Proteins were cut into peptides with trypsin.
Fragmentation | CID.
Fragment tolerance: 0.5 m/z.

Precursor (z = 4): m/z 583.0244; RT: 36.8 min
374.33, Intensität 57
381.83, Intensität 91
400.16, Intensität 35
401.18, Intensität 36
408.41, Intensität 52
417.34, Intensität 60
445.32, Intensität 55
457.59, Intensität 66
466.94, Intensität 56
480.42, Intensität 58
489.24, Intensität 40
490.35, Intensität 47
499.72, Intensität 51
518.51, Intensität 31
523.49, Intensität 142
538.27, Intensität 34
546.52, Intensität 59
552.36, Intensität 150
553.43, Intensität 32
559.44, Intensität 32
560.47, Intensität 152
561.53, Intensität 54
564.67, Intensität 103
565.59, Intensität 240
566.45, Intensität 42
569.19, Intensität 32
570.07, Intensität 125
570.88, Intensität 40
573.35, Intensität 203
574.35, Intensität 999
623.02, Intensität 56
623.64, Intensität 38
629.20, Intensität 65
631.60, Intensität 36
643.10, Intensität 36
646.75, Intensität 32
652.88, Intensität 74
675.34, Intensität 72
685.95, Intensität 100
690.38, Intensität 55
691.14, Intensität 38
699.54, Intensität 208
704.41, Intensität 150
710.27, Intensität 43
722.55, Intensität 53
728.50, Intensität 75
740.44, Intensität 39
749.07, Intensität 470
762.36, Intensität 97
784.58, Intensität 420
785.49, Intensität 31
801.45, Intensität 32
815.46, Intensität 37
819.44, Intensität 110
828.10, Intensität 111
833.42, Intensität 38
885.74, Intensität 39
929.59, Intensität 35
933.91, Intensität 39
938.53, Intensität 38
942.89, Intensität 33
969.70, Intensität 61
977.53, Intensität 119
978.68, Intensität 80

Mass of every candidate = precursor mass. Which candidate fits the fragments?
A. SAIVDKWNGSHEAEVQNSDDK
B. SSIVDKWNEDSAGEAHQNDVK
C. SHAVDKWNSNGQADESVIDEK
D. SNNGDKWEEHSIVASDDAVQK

Final answer: D, SNNGDKWEEHSIVASDDAVQK.

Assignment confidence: 99%
Peak assignments:
m/z 374.33: y3
m/z 381.83: y7^2
m/z 445.32: y4
m/z 523.49: y10^2 or b14^3
m/z 552.36: b15^3
m/z 560.47: y5
m/z 561.53: y5 13C
m/z 675.34: y6
m/z 685.95: b19^3
m/z 699.54: b12^2
m/z 749.07: b13^2
m/z 762.36: y7
m/z 784.58: b14^2
m/z 828.10: b15^2
m/z 833.42: y8